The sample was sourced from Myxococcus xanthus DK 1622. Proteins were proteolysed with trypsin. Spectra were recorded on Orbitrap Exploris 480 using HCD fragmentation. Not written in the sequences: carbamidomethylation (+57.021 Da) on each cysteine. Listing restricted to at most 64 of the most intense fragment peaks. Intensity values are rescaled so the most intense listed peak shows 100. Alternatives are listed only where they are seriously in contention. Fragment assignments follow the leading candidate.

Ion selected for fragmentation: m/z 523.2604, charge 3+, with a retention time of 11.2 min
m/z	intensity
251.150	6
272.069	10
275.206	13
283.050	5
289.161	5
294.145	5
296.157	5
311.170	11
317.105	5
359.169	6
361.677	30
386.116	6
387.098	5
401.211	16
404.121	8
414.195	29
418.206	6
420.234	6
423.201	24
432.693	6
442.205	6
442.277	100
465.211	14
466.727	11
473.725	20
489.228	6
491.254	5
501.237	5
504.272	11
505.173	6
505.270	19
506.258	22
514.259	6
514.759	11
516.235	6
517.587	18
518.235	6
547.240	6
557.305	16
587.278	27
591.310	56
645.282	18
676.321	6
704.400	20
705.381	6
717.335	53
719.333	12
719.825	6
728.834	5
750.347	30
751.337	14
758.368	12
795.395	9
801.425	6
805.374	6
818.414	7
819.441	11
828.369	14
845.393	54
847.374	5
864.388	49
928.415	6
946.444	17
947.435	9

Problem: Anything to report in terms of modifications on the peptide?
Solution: No modifications to list.

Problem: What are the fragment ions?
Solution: 275.206 (y2 +KK), 504.272 (y4 +ND), 591.310 (y5 +S), 296.157 (y5++), 704.400 (y6 +I), 491.254 (y8++ +YN), 587.278 (b5), 294.145 (b5++), 750.347 (b6 +Y), 864.388 (b7 +N), 432.693 (b7++), 801.425 (y7-NH3), 401.211 (y7-NH3++), 847.374 (b7-NH3), 517.587 (prec-NH3+++)

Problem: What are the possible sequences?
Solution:
1. SIRDDYNISNDKK: firm
Looks chimeric with: VTQCDPGIR [z=2] - 442.277 (y4), 557.305 (y5), 717.335 (y6), 845.393 (y7), 946.444 (y8)